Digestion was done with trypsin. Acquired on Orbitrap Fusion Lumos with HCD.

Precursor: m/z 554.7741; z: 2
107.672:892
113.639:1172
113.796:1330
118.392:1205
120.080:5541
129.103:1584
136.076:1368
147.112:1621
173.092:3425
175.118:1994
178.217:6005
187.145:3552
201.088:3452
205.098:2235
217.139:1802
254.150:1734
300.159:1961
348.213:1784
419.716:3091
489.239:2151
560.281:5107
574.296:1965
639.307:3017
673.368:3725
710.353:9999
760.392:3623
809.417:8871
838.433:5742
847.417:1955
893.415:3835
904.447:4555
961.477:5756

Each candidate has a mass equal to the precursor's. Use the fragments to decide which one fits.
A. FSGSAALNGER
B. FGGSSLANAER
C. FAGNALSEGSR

B, peptide FGGSSLANAER. How many b and y ions does each candidate match? 2 for A, 9 for B and 3 for C.

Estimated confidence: 0.99
Matched peaks: 961.477: y10 | 120.080: immonium F | 560.281: y5 | 904.447: y9 | 673.368: y6 | 760.392: y7 | 205.098: b2 | 489.239: y4 | 175.118: y1 | 847.417: y8